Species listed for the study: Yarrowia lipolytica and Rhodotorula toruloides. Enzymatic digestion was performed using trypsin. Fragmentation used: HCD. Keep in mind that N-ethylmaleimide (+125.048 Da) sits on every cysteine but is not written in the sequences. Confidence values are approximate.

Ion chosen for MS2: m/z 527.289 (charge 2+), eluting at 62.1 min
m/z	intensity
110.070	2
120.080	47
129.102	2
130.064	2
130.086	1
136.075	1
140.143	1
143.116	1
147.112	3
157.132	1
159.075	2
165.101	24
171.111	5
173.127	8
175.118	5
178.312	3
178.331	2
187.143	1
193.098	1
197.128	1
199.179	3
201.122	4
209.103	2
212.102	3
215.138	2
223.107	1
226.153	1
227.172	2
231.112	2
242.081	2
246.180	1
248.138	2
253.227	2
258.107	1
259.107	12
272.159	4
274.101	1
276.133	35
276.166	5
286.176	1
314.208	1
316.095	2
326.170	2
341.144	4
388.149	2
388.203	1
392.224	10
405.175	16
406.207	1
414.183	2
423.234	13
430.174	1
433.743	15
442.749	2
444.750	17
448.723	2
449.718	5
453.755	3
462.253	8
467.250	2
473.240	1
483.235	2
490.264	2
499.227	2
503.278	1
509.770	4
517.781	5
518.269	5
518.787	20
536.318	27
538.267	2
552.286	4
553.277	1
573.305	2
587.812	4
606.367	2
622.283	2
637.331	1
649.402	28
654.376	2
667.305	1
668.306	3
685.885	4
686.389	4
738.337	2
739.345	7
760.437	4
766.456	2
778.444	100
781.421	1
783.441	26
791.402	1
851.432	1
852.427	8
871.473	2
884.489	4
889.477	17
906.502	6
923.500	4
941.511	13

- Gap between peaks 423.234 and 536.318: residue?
  A difference of 113.084 is observed; it matches leucine or isoleucine (L/I), residue mass 113.084.

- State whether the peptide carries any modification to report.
  No, none.

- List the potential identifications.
  FQEILFTR (0.99)

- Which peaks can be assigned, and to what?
  120.080 Imm-F | 175.118 y1 | 248.138 a2 | 258.107 int QE | 259.107 b2-NH3 | 276.133 b2 | 276.166 y2 | 388.149 b3-NH3 | 405.175 b3 | 406.207 y3-NH3 | 423.234 y3 | 444.750 y7-H2O++ | 453.755 y7++ | 536.318 y4 | 649.402 y5 | 760.437 y6-H2O | 778.444 y6 | 889.477 y7-NH3 | 906.502 y7
Further peaks fit a co-eluting peptide: IGTPLCVVK/2 at m/z 527.80, with 147.112 y1 | 171.111 b2 | 246.180 y2 | 272.159 b3 | 573.305 y4 | 686.389 y5 | 783.441 y6 | 884.489 y7 | 941.511 y8